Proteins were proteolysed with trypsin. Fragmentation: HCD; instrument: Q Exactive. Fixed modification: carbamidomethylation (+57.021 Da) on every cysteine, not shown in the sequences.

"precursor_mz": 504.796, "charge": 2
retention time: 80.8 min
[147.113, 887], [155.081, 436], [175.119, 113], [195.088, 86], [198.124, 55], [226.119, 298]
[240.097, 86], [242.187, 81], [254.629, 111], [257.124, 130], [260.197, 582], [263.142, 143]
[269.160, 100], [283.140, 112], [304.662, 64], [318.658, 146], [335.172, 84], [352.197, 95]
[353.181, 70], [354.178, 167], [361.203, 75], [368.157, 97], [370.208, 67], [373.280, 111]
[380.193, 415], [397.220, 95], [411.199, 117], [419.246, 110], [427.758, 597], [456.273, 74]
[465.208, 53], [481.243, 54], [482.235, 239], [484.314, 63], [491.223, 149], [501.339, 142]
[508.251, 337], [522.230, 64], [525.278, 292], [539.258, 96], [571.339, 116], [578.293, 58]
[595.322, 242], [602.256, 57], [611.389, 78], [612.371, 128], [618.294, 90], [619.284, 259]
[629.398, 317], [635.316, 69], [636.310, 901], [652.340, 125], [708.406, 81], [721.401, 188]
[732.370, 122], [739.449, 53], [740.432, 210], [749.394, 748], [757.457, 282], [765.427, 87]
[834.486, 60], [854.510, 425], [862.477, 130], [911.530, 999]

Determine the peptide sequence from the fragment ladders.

The precursor at m/z 504.796, charge 2+, has a neutral mass of 1007.577 Da.

Start at 19.018 (water plus a proton) and follow the y series from the C-terminus:
y1 147.113: +128.095 = K
y2 260.197: +113.084 = L/I
y3 373.280: +113.083 = L/I
y4 501.339: +128.059 = Q
y5 629.398: +128.059 = Q
y6 757.457: +128.059 = Q
y7 854.510: +97.053 = P
y8 911.530: +57.020 = G
MH+ minus the last y ion: 97.05 = P

b ions: N-terminus first, starting mass one proton (1.007):
b2 155.081: +154.074 = maybe G + P; order not shown
b4 380.193: +225.112 = maybe P + Q; order not shown
b5 508.251: +128.058 = Q
b6 636.310: +128.059 = Q
b7 749.394: +113.084 = L/I
b8 862.477: +113.083 = L/I
Spacing between the final b ion and MH+ minus water: 128.10 = K

Match = PGPQQQIIK, mass (calc.) = 1007.576 Da. The mass differences alone cannot distinguish L from I.

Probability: 99%
Fragment assignments: 147.11 y1, 155.08 b2, 198.12 int(PQ-CO), 226.12 int(PQ), 242.19 y2-H2O, 257.12 int(QQ), 260.20 y2, 283.14 int(GPQ), 352.20 a4, 354.18 int(PQQ), 370.21 int(QQI), 373.28 y3, 380.19 b4, 411.20 int(GPQQ), 419.25 y7-NH3^2, 427.76 y7^2, 456.27 y8^2, 482.24 int(PQQQ), 484.31 y4-NH3, 491.22 b5-NH3, 501.34 y4, 508.25 b5, 595.32 int(PQQQI), 612.37 y5-NH3, 618.29 b6-H2O, 619.28 b6-NH3, 629.40 y5, 636.31 b6, 708.41 int(PQQQII), 721.40 a7, 732.37 b7-NH3, 740.43 y6-NH3, 749.39 b7, 757.46 y6, 834.49 a8, 854.51 y7, 862.48 b8, 911.53 y8